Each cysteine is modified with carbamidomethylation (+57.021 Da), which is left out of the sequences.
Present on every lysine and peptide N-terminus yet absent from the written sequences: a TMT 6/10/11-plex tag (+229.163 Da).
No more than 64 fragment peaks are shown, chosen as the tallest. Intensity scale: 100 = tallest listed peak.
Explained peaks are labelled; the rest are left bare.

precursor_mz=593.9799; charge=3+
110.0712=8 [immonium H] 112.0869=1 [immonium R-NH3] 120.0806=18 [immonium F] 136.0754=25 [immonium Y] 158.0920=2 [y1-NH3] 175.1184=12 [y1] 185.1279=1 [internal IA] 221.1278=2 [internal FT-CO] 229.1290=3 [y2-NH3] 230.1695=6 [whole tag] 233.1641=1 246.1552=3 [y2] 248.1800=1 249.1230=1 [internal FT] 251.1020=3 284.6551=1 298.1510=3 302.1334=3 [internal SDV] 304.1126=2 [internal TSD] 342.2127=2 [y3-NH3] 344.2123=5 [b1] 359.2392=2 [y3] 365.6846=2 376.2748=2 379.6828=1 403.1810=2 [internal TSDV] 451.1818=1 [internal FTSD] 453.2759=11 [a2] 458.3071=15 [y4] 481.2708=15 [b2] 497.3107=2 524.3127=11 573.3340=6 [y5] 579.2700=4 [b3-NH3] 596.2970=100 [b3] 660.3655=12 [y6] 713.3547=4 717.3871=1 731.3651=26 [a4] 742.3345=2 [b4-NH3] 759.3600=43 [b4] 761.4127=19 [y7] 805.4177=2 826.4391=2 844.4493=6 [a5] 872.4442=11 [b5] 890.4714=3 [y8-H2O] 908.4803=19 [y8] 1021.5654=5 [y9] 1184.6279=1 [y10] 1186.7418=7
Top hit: NHDYLFTSDVIAR
Certainty: almost certain
Modifications: only the fixed ones | Formula: C77[13C]4H123N20[15N]O24 | Theoretical neutral mass: 1778.9154 Da | Intensity explained: 90% | Measured neutral mass: 1778.918 Da | Stretches of unproven order: none

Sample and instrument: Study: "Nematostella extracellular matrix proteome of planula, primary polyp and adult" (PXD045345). The sample material stems from Nematostella vectensis. Recorded for this sample: material: decellularized mesoglea (extracellular matrix). The protease used was trypsin. The instrument in this experiment was Q Exactive.